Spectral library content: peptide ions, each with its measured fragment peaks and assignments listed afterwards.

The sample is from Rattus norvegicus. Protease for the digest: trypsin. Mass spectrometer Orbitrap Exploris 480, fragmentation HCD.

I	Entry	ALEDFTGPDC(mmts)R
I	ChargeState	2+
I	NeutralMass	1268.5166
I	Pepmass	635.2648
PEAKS
(110.0712; 11)
(120.0808; 25) "imm. F"
(129.0655; 6)
(129.1024; 14)
(130.0653; 14)
(130.0861; 9)
(132.0802; 5)
(136.0755; 28)
(147.1127; 17)
(157.0600; 4)
(157.1335; 100) "a2"
(159.0911; 9)
(169.0608; 10)
(171.0757; 4)
(173.1278; 11)
(175.1200; 11) "y1"
(183.1483; 5)
(185.1283; 60) "b2"
(186.0870; 13)
(191.0827; 11)
(199.1793; 6)
(201.1238; 12)
(215.1382; 6) "LE-CO internal"
(216.0966; 5)
(218.1500; 6)
(226.1194; 10)
(233.1262; 5)
(243.1332; 7) "LE internal"
(245.0762; 9) "ED internal"
(248.1585; 4)
(270.1243; 8)
(314.1708; 7) "b3"
(316.0946; 6)
(322.1513; 6)
(324.1156; 41) "y2"
(339.2050; 7)
(344.1566; 10)
(348.1895; 8)
(349.2088; 9)
(350.1476; 7)
(357.1764; 7)
(358.1603; 7) "LED internal"
(374.1329; 5) "EDF-H2O internal"
(392.1451; 4) "EDF internal"
(400.2368; 30)
(423.2320; 6)
(428.2845; 5)
(429.1951; 9) "b4"
(436.2025; 6)
(448.2787; 8)
(450.7627; 7)
(459.2190; 7)
(461.2726; 8)
(463.2587; 8)
(463.7639; 15)
(475.1816; 5)
(506.2364; 6)
(536.1931; 20) "y4"
(548.2598; 6)
(556.2665; 4)
(574.3572; 11)
(587.2862; 5)
(593.2170; 60) "y5"
(648.3949; 7)
(650.3617; 9)
(676.2745; 5)
(693.2965; 7)
(694.2655; 69) "y6"
(702.4214; 6)
(715.3812; 5)
(734.3524; 16)
(735.3506; 19)
(736.3426; 6)
(751.3448; 5)
(781.4577; 21)
(797.4341; 15)
(799.4672; 47)
(800.4530; 6)
(802.3808; 5)
(828.4895; 8)
(829.4761; 6)
(836.4725; 7)
(837.4728; 7)
(841.3315; 40) "y7"
(847.4240; 4)
(889.4096; 10)
(900.5227; 16)
(925.5216; 7)
(926.4976; 17)
(927.5255; 6)
(934.4614; 5)
(935.4666; 10)
(956.3610; 58) "y8"
(965.5130; 5)
(966.5051; 9)
(1067.3844; 13) "y9-H2O"
(1084.5437; 27)
(1085.3854; 56)
(1095.5530; 5)
(1187.6565; 5)
Confidence: 99%

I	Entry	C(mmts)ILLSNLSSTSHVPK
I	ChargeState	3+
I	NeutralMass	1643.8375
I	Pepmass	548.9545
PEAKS
(110.0712; 9) "imm. H"
(120.0808; 17)
(122.0091; 3) "a1"
(129.1022; 11) "y1-H2O"
(130.0864; 3) "y1-NH3"
(132.0838; 2)
(136.0755; 6)
(147.0759; 3)
(147.1129; 7) "y1"
(157.0966; 4)
(173.1282; 7) "LS-CO internal"
(175.1192; 4)
(183.1490; 10)
(185.1644; 3)
(187.0898; 17)
(187.1440; 5)
(190.0718; 3)
(199.1804; 22) "IL-CO internal"
(200.1391; 4) "NL-CO internal"
(201.1234; 6) "LS internal"
(202.0820; 12) "SN internal"
(207.1125; 24)
(211.1439; 6)
(215.1386; 5)
(226.1550; 3) "y2-H2O"
(227.1755; 13) "IL internal"
(228.1339; 3) "NL internal"
(235.0923; 100) "a2"
(237.0891; 4)
(244.1654; 29) "y2"
(263.0879; 31) "b2"
(297.1559; 3) "LSN-H2O internal"
(314.2051; 2) "LLS internal"
(315.1666; 8) "LSN internal"
(343.2350; 3) "y3"
(346.1796; 3)
(369.1983; 5) "y7-H2O^2"
(376.1719; 8) "b3"
(400.2548; 2)
(417.2133; 3)
(421.7203; 2) "y8^2"
(428.2520; 5) "LLSN internal"
(444.2442; 5)
(449.7719; 5)
(478.2627; 2) "y9^2"
(481.2517; 2)
(484.2270; 4)
(490.2547; 2)
(490.5852; 2)
(497.2845; 4)
(512.2483; 5)
(535.2870; 4) "y10^2"
(539.2741; 2)
(540.7681; 2)
(565.3105; 5)
(567.3248; 3) "y5"
(569.7927; 2) "y11-H2O^2"
(570.2855; 3) "y11-NH3^2"
(577.3063; 3)
(578.8016; 20) "y11^2"
(597.3124; 3)
(599.2775; 11)
(635.3435; 14) "y12^2"
(639.3841; 11)
(641.3214; 2)
(666.3452; 2)
(668.3768; 4) "y6"
(678.4000; 4)
(683.3792; 4)
(688.3989; 3)
(691.3508; 3)
(691.8848; 16) "y13^2"
(696.3761; 2)
(712.3622; 4)
(731.3881; 2)
(752.3632; 3)
(755.4045; 14) "y7"
(793.4094; 10)
(814.3690; 2)
(826.4047; 2)
(842.4361; 31) "y8"
(861.4590; 3)
(864.4564; 25)
(868.5440; 4)
(883.5166; 2)
(884.4992; 2)
(885.4531; 2)
(886.4993; 6)
(887.4868; 7)
(898.5560; 4)
(913.4382; 8)
(939.5809; 5)
(955.5248; 8) "y9"
(966.4863; 3)
(999.5672; 3)
(1026.5204; 4)
(1040.5281; 2)
(1069.5570; 4) "y10"
(1139.5983; 8)
(1156.5958; 14) "y11"
Confidence: 99%

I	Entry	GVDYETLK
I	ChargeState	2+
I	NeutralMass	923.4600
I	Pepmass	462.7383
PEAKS
(129.1022; 100) "a2"
(130.0861; 2) "y1-NH3"
(136.0755; 1) "imm. Y"
(147.1128; 6) "y1"
(157.0970; 21) "b2"
(213.0875; 1) "ET-H2O internal"
(215.1021; 1) "VD internal"
(228.1344; 3)
(231.0976; 1) "ET internal"
(251.1015; 5) "DY-CO internal"
(260.1976; 6) "y2"
(272.1242; 3) "b3"
(279.0977; 4) "DY internal"
(293.1134; 1) "YE internal"
(349.2041; 3)
(355.2063; 1)
(361.2446; 8) "y3"
(377.7147; 2)
(394.1613; 1) "YET internal"
(398.7369; 2)
(408.1387; 4) "DYE internal"
(453.7377; 1)
(472.2780; 1) "y4-H2O"
(490.2872; 5) "y4"
(491.1772; 7)
(509.1853; 6) "DYET internal"
(536.3257; 2)
(539.3325; 1)
(555.3264; 1)
(604.2622; 2)
(626.3599; 7)
(653.3501; 13) "y5"
(683.3863; 4)
(697.3978; 8)
(750.3674; 3) "y6-H2O"
(754.4187; 9)
(768.3766; 59) "y6"
(796.4709; 1)
(797.4644; 7)
(825.4556; 15)
Confidence: 99%

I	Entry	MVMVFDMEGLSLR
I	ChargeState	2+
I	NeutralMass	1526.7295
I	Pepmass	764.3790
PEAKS
(110.0718; 9)
(120.0809; 31) "imm. F"
(129.1022; 14)
(130.0657; 3)
(130.0868; 4)
(136.0756; 17)
(143.1185; 4) "GL-CO internal"
(147.1129; 11)
(157.1339; 4)
(158.1001; 10)
(159.0909; 8)
(159.1140; 4)
(171.1138; 4) "GL internal"
(173.1287; 9) "LS-CO internal"
(175.1192; 11) "y1"
(183.1491; 9)
(185.0933; 5)
(185.1657; 4)
(187.1093; 4)
(197.1301; 4)
(200.1412; 4)
(201.1237; 11) "LS internal"
(203.1214; 78) "a2"
(211.1452; 6)
(212.1042; 3)
(213.0880; 3)
(213.1607; 5)
(215.1398; 4)
(217.1349; 4)
(227.1772; 5)
(228.1336; 4)
(230.1156; 4)
(231.1165; 83) "b2"
(242.1525; 3)
(245.0931; 8)
(251.1237; 3)
(258.1462; 3) "GLS internal"
(260.1964; 12)
(267.1170; 3)
(272.1751; 3)
(288.2048; 3) "y2"
(295.1126; 6)
(298.1788; 3)
(316.1307; 5)
(317.1355; 7)
(330.1845; 3) "VMV internal"
(347.1948; 4)
(352.1366; 4)
(362.1570; 38) "b3"
(373.2790; 7)
(375.2371; 8) "y3"
(378.1854; 3) "MVF internal"
(392.1838; 20)
(423.2075; 4)
(431.1597; 6)
(433.2359; 5)
(461.2246; 7) "b4"
(477.2705; 5)
(486.3655; 8)
(493.2162; 4)
(505.2664; 18)
(527.8214; 7)
(528.3197; 7) "y5-NH3"
(545.3419; 15) "y5"
(557.3201; 3)
(575.3610; 6)
(618.3552; 4)
(658.8606; 5)
(674.3833; 13) "y6"
(675.3959; 3)
(688.4391; 3)
(805.4236; 24) "y7"
(821.3887; 6)
(823.4049; 3)
(851.4833; 6)
(855.1786; 3)
(874.4951; 4)
(915.4736; 3)
(920.4498; 39) "y8"
(945.9785; 3)
(946.4936; 4)
(958.4932; 4)
(968.4388; 7)
(973.5594; 4)
(985.6146; 6)
(1015.5613; 4)
(1055.4879; 4)
(1059.5663; 9)
(1067.5199; 100) "y9"
(1075.5918; 4)
(1076.5968; 11)
(1116.5127; 4)
(1166.5876; 40) "y10"
(1229.6101; 4)
(1297.6298; 48) "y11"
(1299.6709; 5)
(1315.7026; 3)
(1316.7164; 5)
(1396.7317; 4)
(1397.7090; 3)
Confidence: 99%

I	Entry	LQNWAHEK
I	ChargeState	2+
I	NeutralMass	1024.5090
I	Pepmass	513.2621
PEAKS
(110.0711; 38) "imm. H"
(111.9361; 3)
(115.0871; 4)
(120.0805; 16)
(129.1025; 19) "y1-H2O"
(130.0863; 13) "y1-NH3"
(131.1177; 16)
(141.9686; 3)
(143.1178; 100)
(147.1124; 23) "y1"
(166.0854; 24)
(167.8463; 4)
(169.1341; 4)
(171.1123; 27)
(175.1184; 8)
(177.8810; 4)
(189.0866; 5)
(209.1390; 10)
(213.1221; 9)
(217.0808; 10)
(225.1246; 10) "b2-NH3"
(237.1279; 13)
(240.1366; 4)
(242.1498; 15) "b2"
(251.1504; 6)
(253.1665; 13)
(258.1436; 10) "y2-H2O"
(266.1608; 8)
(267.1099; 5)
(269.0764; 5)
(276.1528; 5) "y2"
(284.1360; 5)
(284.1693; 20)
(310.1469; 4)
(330.1682; 4)
(337.0968; 4)
(350.6801; 10)
(356.1925; 5) "b3"
(359.6871; 5)
(373.1884; 4)
(384.1564; 3)
(385.1979; 7)
(386.1956; 13)
(391.7091; 11)
(395.2020; 12) "y3-H2O"
(397.2554; 6)
(399.2325; 5)
(403.8586; 4)
(413.2135; 13) "y3"
(419.7047; 6)
(428.7136; 20)
(430.7213; 8)
(442.2770; 42)
(447.7106; 6) "y7-H2O^2"
(448.2063; 11) "y7-NH3^2"
(449.2554; 8)
(457.2294; 8)
(461.2664; 6)
(482.2732; 19)
(484.2446; 6) "y4"
(487.2433; 3)
(495.7481; 10)
(496.2453; 11)
(497.2306; 9)
(504.7573; 12)
(598.3325; 8)
(619.2900; 5)
(628.3267; 4)
(636.3325; 4)
(645.3642; 6)
(654.3585; 10)
(670.3328; 10) "y5"
(690.3295; 5)
(697.3895; 9)
(710.2987; 5)
(727.4103; 13)
(749.3424; 4)
(767.3510; 6) "y6-NH3"
(769.3782; 13)
(771.3807; 5)
(784.3722; 41) "y6"
(789.3964; 10)
(791.4064; 6)
(810.4599; 6)
(826.4761; 6)
(838.3944; 8)
(856.4141; 72)
(860.4420; 7)
(880.4099; 4)
(895.3995; 9) "y7-NH3"
(912.4227; 6) "y7"
(913.4454; 5)
Confidence: 99%